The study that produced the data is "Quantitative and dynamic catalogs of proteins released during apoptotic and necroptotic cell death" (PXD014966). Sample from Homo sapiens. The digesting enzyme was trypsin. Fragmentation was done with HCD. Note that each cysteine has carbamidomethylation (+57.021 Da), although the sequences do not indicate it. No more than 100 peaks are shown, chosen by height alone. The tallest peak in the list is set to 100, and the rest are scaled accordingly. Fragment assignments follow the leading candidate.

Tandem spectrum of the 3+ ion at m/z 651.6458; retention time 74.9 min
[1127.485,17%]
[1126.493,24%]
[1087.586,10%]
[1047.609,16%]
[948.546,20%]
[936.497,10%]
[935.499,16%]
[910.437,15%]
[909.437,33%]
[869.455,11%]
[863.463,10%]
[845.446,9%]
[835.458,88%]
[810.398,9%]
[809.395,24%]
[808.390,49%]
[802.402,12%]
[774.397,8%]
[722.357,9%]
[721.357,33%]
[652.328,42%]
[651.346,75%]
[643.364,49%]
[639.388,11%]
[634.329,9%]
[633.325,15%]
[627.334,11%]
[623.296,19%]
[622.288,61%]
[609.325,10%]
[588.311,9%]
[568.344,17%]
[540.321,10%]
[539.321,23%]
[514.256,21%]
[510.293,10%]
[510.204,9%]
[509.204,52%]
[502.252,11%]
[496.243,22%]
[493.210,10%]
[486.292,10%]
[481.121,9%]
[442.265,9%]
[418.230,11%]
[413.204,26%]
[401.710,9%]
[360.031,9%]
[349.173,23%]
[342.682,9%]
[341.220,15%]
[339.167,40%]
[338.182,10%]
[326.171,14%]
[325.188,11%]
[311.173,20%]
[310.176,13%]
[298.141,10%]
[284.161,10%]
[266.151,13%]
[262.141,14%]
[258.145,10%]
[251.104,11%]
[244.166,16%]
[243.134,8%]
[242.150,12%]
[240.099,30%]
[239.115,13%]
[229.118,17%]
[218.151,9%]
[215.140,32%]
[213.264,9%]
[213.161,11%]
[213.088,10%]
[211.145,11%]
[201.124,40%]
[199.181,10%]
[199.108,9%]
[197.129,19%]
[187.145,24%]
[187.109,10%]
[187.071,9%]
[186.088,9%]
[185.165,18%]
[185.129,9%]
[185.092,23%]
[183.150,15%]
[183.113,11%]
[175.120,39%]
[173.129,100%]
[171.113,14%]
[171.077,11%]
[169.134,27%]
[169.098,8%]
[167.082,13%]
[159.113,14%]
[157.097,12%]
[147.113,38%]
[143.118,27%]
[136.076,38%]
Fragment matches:
y1: 147.113
a2: 173.129
b2-H2O: 183.113
b2: 201.124
y2: 262.141
internal PSV-H2O: 266.151
internal PSV: 284.161
y3: 349.173
internal PSVE: 413.204
y4: 509.204
y4 isotope: 510.204
internal PSVET: 514.256
y5: 622.288
y5 isotope: 623.296
internal PSVETL: 627.334
y6: 721.357
y6 isotope: 722.357
y7: 808.390
y7 isotope: 809.395
y7 2nd isotope: 810.398
y8: 909.437
y8 isotope: 910.437
y10: 1126.493
Likeliest peptide: SLPSVETLGCTSVICSDK, 95%
Modified residues: only the fixed ones; Molecular formula: C80H137N21O31S2; Calculated mass: 1951.9231 Da; Precursor mass error: -3.8 ppm; Explained intensity: 33%; Measured neutral mass: 1951.916 Da
Likely also present: QQVLPLDSIYK [z=2] - y2 310.176, y4 510.293, y7 835.458, y8 948.546, y9 1047.609